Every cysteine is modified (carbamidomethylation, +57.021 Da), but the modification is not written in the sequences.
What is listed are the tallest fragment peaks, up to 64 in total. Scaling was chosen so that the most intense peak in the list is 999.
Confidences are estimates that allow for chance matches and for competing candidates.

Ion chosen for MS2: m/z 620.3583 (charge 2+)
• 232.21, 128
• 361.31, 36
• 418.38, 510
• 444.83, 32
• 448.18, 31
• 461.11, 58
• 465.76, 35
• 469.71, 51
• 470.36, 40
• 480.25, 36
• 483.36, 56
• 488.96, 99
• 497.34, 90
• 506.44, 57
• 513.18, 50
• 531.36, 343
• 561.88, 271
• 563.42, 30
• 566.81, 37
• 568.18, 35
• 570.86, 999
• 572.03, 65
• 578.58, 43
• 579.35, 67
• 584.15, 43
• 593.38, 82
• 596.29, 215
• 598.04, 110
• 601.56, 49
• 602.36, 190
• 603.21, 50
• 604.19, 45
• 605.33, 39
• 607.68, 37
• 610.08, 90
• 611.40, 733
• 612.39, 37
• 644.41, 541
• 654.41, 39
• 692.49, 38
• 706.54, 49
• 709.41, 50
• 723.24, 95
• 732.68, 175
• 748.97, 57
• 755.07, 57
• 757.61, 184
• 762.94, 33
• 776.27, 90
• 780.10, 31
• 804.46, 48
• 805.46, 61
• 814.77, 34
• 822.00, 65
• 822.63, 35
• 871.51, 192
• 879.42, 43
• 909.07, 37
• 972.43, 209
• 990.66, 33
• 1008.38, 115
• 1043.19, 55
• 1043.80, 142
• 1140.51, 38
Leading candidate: VPATNILLGEGR (prob. 0.99)
PTMs: none
Elemental formula: C54H94N16O17
Monoisotopic mass: 1238.6983 Da
Precursor error: +3.0 ppm
Intensity explained: 67%
Cleavages seen: 10 of 11
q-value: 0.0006
Labelled peaks: 232.21 y2 +GR; 361.31 y3 +E; 418.38 y4 +G; 531.36 y5 +L; 644.41 y6 +L; 757.61 y7 +I; 871.51 y8 +N; 972.43 y9 +T; 1043.80 y10 +A; 570.86 y11^2 +P; 483.36 b5; 596.29 b6 +I; 709.41 b7 +L; 822.63 b8 +L; 1008.38 b10 +GE; 561.88 y11-H2O^2; 579.35 b6-NH3; 692.49 b7-NH3; 804.46 b8-H2O; 805.46 b8-NH3; 990.66 b10-H2O; 611.40 precursor-H2O^2

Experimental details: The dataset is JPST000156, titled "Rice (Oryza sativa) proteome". organism=Oryza sativa. Proteolysis: trypsin. Data were collected on LTQ Orbitrap. The fragment scans are low resolution (about ±0.5 m/z).